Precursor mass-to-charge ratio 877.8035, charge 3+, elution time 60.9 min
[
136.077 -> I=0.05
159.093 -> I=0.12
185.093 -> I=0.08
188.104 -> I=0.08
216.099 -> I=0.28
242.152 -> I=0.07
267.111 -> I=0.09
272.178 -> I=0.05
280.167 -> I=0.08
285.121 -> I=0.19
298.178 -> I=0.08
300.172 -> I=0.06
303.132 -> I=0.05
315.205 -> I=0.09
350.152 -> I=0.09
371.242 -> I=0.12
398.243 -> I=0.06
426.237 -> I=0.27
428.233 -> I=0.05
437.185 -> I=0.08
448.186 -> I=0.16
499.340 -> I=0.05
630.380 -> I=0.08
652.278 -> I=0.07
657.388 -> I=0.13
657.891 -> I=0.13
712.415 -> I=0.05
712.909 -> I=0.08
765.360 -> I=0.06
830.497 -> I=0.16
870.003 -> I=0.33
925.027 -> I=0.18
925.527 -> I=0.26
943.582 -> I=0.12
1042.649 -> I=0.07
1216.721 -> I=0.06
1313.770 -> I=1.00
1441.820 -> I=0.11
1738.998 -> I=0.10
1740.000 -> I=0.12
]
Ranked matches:
1) NTSYWLQPSLQPSSVISIMKPVR | very high, 99%
Modifications: none
Elemental formula: C119H191N31O34S
Monoisotopic mass: 2630.3890 Da
Precursor error: -0.1 ppm
Explained intensity: 96%
Bonds covered: 14 of 22
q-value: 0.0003
Precursor neutral mass: 2630.389 Da
Order not fixed by the main ion series: N1-T2, Y4-W5, P8-L10, S17-I18, P21-R23
Matched peaks:
| m/z | ion |
|---|---|
| 136.077 | Imm-Y |
| 159.093 | Imm-W |
| 185.093 | int. PS |
| 188.104 | a_2 |
| 216.099 | b_2 |
| 242.152 | int. LQ |
| 272.178 | int. WL-CO |
| 280.167 | int. PSL-H2O |
| 285.121 | b_3-H2O |
| 298.178 | int. PSL |
| 300.172 | int. WL |
| 303.132 | b_3 |
| 350.152 | int. YW |
| 371.242 | y_3 |
| 426.237 | int. LQPS |
| 428.233 | int. WLQ |
| 437.185 | int. SYW |
| 448.186 | b_4-H2O |
| 499.340 | y_4 |
| 630.380 | y_5 |
| 652.278 | b_5 |
| 657.388 | y_12++ |
| 657.891 | y_12++ iso1 |
| 712.415 | y_13-H2O++ |
| 712.909 | y_13-NH3++ |
| 765.360 | b_6 |
| 830.497 | y_7 |
| 870.003 | y_16++ |
| 925.027 | y_17-H2O++ |
| 925.527 | y_17-NH3++ |
| 943.582 | y_8 |
| 1042.649 | y_9 |
| 1216.721 | y_11 |
| 1313.770 | y_12 |
| 1441.820 | y_13 |
| 1738.998 | y_16 |
| 1740.000 | y_16 iso1 |

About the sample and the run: For digestion, trypsin was used. The peptide ions were fragmented by HCD; the mass spectrometer was Orbitrap Exploris 480.